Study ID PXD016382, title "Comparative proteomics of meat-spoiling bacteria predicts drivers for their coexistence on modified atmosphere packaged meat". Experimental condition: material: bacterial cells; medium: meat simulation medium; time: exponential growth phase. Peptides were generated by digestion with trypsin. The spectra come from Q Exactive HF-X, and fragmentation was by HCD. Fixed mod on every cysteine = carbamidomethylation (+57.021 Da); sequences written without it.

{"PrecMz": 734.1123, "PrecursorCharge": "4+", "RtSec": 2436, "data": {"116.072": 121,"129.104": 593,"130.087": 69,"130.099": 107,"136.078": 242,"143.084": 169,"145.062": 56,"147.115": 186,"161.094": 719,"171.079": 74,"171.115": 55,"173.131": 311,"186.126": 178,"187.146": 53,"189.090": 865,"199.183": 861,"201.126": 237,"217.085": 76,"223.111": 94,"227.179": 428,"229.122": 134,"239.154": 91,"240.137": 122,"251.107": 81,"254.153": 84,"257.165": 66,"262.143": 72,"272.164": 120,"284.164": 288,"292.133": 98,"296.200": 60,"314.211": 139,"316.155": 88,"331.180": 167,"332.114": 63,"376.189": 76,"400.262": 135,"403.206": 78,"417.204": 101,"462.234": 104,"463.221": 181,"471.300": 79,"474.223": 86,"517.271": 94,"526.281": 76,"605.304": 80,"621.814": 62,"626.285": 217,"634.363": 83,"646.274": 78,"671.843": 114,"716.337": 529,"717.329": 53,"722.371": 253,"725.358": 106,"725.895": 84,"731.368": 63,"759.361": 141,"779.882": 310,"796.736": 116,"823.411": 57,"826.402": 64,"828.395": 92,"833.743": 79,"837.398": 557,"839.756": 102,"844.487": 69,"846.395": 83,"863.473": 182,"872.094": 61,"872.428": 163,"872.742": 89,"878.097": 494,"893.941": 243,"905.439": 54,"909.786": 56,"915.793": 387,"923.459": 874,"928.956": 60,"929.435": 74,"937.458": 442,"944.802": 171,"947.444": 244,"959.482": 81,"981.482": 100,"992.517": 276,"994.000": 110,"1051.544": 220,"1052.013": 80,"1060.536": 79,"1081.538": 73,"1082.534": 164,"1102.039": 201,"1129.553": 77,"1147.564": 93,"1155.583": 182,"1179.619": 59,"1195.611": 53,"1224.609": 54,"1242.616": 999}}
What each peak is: [(923.459, "y8"), (189.090, "b2"), (161.094, "a2"), (129.104, "y1-H2O"), (837.398, "y14++"), (878.097, "y23+++"), (937.458, "y16++"), (915.793, "y24+++"), (173.131, "internal SI-CO"), (779.882, "y13++"), (284.164, "b3-H2O"), (722.371, "y12++"), (947.444, "b9"), (893.941, "y15++"), (136.078, "immonium Y"), (201.126, "internal SI"), (626.285, "y5"), (1102.039, "y19++"), (147.115, "y1"), (463.221, "y4"), (186.126, "internal GK"), (944.802, "y25+++"), (229.122, "internal ID"), (796.736, "y21+++"), (671.843, "y11++"), (994.000, "y17++"), (725.358, "y6"), (462.234, "y8++"), (839.756, "y22+++"), (417.204, "b4"), (292.133, "internal YQ"), (517.271, "y9-H2O++"), (223.111, "y4-H2O++"), (1147.564, "b11"), (828.395, "y14-H2O++"), (316.155, "internal SID"), (474.223, "b9++"), (251.107, "internal YS"), (1060.536, "b10"), (1129.553, "b11-H2O"), (217.085, "internal TD"), (526.281, "y9++"), (376.189, "y3"), (929.435, "b9-H2O"), (171.079, "b2-H2O"), (262.143, "y2"), (130.087, "y1-NH3"), (257.165, "internal QK"), (826.402, "y7"), (332.114, "internal DDT"), (731.368, "b7"), (1179.619, "y10")]
Suggested sequence: TSIDEGKTDISLDDTYQKPTVYSNDK
P(correct): 0.99
Calculated monoisotopic mass: 2932.3826 Da
Bonds covered: 23 of 25
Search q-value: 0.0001
Likely interfering peptide: IISYEQTYAGPVK, 2+, precursor 734.90. Ions: b2 227.179, b3 314.211, y4 400.262, y5 471.300, y6 634.363, y8 863.473, y9 992.517, y10 1155.583, y11 1242.616